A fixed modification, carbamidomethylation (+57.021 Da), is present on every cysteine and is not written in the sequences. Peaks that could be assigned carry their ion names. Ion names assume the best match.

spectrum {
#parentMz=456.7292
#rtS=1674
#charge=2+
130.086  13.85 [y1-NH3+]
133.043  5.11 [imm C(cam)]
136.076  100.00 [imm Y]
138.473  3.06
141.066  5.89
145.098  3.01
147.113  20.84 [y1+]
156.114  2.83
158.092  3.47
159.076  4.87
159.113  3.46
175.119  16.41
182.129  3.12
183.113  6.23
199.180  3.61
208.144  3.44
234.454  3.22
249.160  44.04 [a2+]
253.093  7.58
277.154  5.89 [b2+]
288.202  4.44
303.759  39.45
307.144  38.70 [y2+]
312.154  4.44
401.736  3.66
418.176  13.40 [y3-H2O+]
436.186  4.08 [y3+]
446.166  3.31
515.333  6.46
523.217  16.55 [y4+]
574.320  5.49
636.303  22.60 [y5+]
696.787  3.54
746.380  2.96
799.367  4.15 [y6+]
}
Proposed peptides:
  IYLSECK - very high
Theoretical neutral mass: 911.4423 Da
Error: +1.7 ppm
Explained intensity: 67%
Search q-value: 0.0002
Observed mass: 911.444 Da
Residues whose order the peaks leave open: none

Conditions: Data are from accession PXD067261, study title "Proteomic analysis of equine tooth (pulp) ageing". Organism of origin: Equus caballus. Sample conditions: material: dental pulp of cheek tooth; extract: guanidine hydrochloride extract. The proteins underwent trypsin digestion. The measurements were made on Q Exactive HF.